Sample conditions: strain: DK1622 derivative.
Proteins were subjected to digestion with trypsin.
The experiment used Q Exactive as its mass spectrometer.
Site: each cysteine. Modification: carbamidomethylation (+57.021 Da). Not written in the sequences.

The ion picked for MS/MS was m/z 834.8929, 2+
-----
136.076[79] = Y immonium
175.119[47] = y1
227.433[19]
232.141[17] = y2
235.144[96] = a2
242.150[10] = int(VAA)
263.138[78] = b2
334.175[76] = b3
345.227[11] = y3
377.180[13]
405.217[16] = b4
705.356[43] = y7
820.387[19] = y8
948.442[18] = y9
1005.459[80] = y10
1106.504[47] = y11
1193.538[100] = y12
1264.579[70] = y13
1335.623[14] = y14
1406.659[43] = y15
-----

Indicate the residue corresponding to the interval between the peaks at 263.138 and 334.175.
The spacing comes out at 71.037. That corresponds to alanine (A), residue mass 71.037.

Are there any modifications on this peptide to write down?
No, none.

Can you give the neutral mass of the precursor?
The expression (m/z − 1.00728) × 2 evaluates to 1667.771 Da.

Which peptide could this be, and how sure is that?
1) YVAAASTGQDGSESLGR (confidence 99%)

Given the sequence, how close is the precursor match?
Error in ppm: -2.3 (calculated m/z 834.8948).

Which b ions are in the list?
b2, b3 and b4.